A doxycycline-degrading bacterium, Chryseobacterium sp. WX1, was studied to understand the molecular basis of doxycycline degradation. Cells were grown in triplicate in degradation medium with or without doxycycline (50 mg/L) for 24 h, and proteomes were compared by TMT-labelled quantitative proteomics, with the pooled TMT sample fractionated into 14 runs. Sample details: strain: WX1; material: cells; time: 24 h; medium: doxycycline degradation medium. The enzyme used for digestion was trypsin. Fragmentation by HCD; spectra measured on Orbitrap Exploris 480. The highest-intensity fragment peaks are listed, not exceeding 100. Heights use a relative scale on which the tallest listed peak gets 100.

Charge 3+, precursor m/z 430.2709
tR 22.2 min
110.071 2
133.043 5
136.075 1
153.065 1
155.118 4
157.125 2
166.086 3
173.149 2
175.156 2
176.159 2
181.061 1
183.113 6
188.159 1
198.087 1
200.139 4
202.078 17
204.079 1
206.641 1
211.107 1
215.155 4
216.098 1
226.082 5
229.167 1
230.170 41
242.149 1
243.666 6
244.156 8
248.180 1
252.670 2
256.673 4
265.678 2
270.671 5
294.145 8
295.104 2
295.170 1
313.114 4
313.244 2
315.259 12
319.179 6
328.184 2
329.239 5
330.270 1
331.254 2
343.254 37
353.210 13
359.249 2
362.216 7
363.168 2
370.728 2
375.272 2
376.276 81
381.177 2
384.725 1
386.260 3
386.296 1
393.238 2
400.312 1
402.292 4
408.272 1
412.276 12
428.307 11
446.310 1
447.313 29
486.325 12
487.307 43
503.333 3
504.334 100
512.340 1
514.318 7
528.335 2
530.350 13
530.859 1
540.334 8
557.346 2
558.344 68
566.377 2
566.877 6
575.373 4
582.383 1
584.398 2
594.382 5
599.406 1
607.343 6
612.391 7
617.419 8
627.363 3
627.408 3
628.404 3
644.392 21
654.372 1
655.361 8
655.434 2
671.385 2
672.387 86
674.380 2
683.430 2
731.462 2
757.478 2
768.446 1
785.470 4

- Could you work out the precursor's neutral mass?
  That works out to 1287.791 Da: (m/z − 1.00728) × 3.

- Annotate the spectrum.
  376.276 = y1 | 504.334 = y2 | 252.670 = y2^2 | 617.419 = y3 | 731.462 = y4 | 343.254 = b1 | 558.344 = b3 | 672.387 = b4 | 785.470 = b5 | 359.249 = y1-17 | 486.325 = y2-18 | 487.307 = y2-17 | 244.156 = y2-17^2 | 599.406 = y3-18 | 412.276 = b2-18 | 540.334 = b3-18 | 654.372 = b4-18 | 655.361 = b4-17 | 768.446 = b5-17 | 315.259 = a1 | 402.292 = a2 | 530.350 = a3 | 644.392 = a4 | 757.478 = a5 | 198.087 = int SQ-18 | 216.098 = int SQ | 242.149 = int IQ | 230.170 = intact tag

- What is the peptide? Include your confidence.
  [TMT6plex]-ISQNIQK[TMT6plex]
Match probability: 98%